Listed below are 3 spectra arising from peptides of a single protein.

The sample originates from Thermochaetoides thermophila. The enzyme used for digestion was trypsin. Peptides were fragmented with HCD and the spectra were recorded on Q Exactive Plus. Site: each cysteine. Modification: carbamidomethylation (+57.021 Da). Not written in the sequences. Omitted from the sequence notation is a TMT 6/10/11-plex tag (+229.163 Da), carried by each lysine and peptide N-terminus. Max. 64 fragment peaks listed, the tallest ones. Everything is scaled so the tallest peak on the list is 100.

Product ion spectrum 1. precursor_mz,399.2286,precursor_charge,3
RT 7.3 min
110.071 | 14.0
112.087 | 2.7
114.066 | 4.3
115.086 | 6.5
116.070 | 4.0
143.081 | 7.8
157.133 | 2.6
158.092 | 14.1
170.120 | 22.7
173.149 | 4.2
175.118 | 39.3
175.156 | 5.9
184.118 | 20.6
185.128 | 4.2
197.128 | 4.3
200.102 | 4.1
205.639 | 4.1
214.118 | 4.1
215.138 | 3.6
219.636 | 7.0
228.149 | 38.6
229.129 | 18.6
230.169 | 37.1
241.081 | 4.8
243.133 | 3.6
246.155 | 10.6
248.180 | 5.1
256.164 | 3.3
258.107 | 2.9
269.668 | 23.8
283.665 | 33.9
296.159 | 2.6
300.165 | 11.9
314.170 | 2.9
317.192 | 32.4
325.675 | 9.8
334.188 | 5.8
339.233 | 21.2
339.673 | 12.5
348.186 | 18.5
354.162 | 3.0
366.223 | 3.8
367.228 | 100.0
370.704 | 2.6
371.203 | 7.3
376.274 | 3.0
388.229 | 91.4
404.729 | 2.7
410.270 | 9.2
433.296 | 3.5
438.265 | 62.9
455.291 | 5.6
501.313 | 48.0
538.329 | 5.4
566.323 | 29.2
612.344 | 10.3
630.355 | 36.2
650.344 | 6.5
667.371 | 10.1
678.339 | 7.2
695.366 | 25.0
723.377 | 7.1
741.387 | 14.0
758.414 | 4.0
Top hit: HAQELAAAR
Estimated confidence: 99%
Peak assignments: 175.118 -> y(1); 246.155 -> y(2); 317.192 -> y(3); 388.229 -> y(4); 501.313 -> y(5); 630.355 -> y(6); 758.414 -> y(7); 367.228 -> b(1); 184.118 -> b(1)^2+; 438.265 -> b(2); 219.636 -> b(2)^2+; 566.323 -> b(3); 283.665 -> b(3)^2+; 695.366 -> b(4); 348.186 -> b(4)^2+; 404.729 -> b(5)^2+; 158.092 -> y(1)-17; 229.129 -> y(2)-17; 300.165 -> y(3)-17; 371.203 -> y(4)-17; 612.344 -> y(6)-18; 741.387 -> y(7)-17; 370.704 -> y(7)-18^2+; 678.339 -> b(4)-17; 339.673 -> b(4)-17^2+; 339.233 -> a(1); 410.270 -> a(2); 538.329 -> a(3); 667.371 -> a(4); 115.086 -> int(AA-28); 143.081 -> int(AA); 157.133 -> int(LA-28); 185.128 -> int(LA); 200.102 -> int(AQ); 214.118 -> int(AAA); 215.138 -> int(EL-28); 243.133 -> int(EL); 256.164 -> int(LAA); 258.107 -> int(QE); 296.159 -> int(ELA-18); 314.170 -> int(ELA); 110.071 -> immonium H; 112.087 -> immonium R-17; 230.169 -> whole tag

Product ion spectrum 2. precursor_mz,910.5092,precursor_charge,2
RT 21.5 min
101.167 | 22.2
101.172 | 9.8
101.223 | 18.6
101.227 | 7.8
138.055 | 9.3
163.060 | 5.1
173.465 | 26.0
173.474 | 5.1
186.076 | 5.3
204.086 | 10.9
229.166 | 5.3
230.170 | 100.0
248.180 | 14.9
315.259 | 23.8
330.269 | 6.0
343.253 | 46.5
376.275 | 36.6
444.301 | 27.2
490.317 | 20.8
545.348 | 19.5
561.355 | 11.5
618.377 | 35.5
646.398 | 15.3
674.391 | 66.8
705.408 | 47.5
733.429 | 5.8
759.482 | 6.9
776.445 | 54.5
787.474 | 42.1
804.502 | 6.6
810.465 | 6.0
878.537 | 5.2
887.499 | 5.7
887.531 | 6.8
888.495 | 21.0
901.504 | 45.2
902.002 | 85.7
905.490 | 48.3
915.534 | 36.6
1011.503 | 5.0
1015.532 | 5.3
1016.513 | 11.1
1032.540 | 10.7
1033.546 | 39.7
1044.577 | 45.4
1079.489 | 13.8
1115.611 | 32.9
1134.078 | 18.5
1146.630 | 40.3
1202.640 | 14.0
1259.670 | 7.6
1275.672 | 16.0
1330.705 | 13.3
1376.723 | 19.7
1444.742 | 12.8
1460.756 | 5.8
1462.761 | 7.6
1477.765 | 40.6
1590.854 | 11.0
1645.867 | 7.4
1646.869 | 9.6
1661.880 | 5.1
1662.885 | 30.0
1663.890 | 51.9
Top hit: LTTELQEASGANK
Estimated confidence: 99%
Peak assignments: 376.275 -> y(1); 490.317 -> y(2); 561.355 -> y(3); 618.377 -> y(4); 705.408 -> y(5); 776.445 -> y(6); 905.490 -> y(7); 1033.546 -> y(8); 1146.630 -> y(9); 1275.672 -> y(10); 1376.723 -> y(11); 1477.765 -> y(12); 343.253 -> b(1); 444.301 -> b(2); 545.348 -> b(3); 674.391 -> b(4); 787.474 -> b(5); 915.534 -> b(6); 1044.577 -> b(7); 1115.611 -> b(8); 1202.640 -> b(9); 1259.670 -> b(10); 1330.705 -> b(11); 1444.742 -> b(12); 1015.532 -> y(8)-18; 1016.513 -> y(8)-17; 315.259 -> a(1); 646.398 -> a(4); 759.482 -> a(5); 901.504 -> parent-18^2+; 902.002 -> parent-17^2+; 230.170 -> whole tag

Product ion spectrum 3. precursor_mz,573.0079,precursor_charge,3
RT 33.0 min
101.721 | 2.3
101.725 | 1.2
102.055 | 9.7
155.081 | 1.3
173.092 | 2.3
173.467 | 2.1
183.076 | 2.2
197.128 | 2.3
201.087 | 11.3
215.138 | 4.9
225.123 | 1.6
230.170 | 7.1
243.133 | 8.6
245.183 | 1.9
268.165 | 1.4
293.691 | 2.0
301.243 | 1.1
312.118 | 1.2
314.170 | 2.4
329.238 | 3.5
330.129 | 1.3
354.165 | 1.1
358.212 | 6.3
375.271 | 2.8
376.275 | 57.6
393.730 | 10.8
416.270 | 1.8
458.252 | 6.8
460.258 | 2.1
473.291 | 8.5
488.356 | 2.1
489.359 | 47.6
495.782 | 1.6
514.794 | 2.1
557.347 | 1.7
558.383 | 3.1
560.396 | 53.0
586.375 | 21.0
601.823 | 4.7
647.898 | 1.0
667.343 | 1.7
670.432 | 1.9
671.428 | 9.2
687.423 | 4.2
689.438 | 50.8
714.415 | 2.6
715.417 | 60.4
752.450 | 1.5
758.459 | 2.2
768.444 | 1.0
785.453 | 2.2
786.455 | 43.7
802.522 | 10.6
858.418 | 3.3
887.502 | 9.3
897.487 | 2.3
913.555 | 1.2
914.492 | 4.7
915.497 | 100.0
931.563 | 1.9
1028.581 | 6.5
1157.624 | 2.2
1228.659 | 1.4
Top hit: VSGLEAEIEALK
Estimated confidence: 99%
Peak assignments: 376.275 -> y(1); 489.359 -> y(2); 245.183 -> y(2)^2+; 560.396 -> y(3); 689.438 -> y(4); 802.522 -> y(5); 931.563 -> y(6); 329.238 -> b(1); 416.270 -> b(2); 473.291 -> b(3); 586.375 -> b(4); 715.417 -> b(5); 786.455 -> b(6); 915.497 -> b(7); 1028.581 -> b(8); 1157.624 -> b(9); 1228.659 -> b(10); 671.428 -> y(4)-18; 913.555 -> y(6)-18; 768.444 -> b(6)-18; 897.487 -> b(7)-18; 301.243 -> a(1); 558.383 -> a(4); 687.423 -> a(5); 758.459 -> a(6); 887.502 -> a(7); 173.092 -> int(EA-28); 183.076 -> int(EA-18); 201.087 -> int(EA); 215.138 -> int(LE-28); 225.123 -> int(LE-18); 243.133 -> int(LE); 312.118 -> int(EAE-18); 314.170 -> int(LEA); 330.129 -> int(EAE); 102.055 -> immonium E; 230.170 -> whole tag

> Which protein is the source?
Uncharacterized protein (CTHT_0043130, G0SAQ6, Chaetomium thermophilum).

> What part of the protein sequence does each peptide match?
VSGLEAEIEALK (572-583), HAQELAAAR (810-818), LTTELQEASGANK (900-912).

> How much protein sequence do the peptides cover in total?
That is 34 of 1294 residues, so 3%.